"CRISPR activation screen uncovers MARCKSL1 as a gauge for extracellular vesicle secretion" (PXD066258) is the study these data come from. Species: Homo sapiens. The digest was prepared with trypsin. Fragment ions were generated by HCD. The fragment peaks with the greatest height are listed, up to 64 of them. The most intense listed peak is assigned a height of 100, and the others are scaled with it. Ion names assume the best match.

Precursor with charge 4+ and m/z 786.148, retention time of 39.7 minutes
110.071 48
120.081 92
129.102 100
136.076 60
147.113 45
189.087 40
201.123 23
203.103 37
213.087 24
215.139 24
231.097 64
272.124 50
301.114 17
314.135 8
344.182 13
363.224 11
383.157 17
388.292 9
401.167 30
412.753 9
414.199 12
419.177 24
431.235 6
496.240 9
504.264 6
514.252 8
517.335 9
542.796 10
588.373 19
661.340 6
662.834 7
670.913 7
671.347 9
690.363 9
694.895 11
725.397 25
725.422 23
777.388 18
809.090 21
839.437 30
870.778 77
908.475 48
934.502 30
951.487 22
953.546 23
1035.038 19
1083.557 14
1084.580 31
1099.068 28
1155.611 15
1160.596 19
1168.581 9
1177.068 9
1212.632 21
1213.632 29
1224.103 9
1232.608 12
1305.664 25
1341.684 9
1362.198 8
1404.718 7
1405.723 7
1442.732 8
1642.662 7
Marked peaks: y1 at 147.113 | y3 at 388.292 | y4 at 517.335 | y5 at 588.373 | y7++ at 412.753 | y8 at 953.546 | y9 at 1084.580 | y9++ at 542.796 | y10 at 1213.632 | y11 at 1341.684 | y11++ at 671.347 | y12 at 1442.732 | y17++ at 1035.038 | y17+++ at 690.363 | y18++ at 1099.068 | y19++ at 1155.611 | y20++ at 1212.632 | y22++ at 1305.664 | y22+++ at 870.778 | y23++ at 1362.198 | y23+++ at 908.475 | y24+++ at 951.487 | b2 at 189.087 | b4 at 419.177 | y1-H2O at 129.102 | y11-NH3++ at 662.834 | b3-H2O at 272.124 | b4-H2O at 401.167 | b5-H2O at 514.252 | TT internal at 203.103 | TE-H2O internal at 213.087 | LT internal at 215.139 | TE internal at 231.097 | GEN internal at 301.114 | TEL internal at 344.182 | LGEN internal at 414.199 | Imm-H at 110.071
Plausible peptides: {"STTELGENLQELRDLTQEMEVHAEKLK": "secure"}
PTMs: none | Chemical formula: C132H221N37O49S | Calculated mass: 3140.5660 Da | Cleavages seen: 18 of 26 | Protein: Utrophin (UTRN, P46939) | Protein positions: 2111-2137 | Organism: Homo sapiens | Precursor neutral mass: 3140.563 Da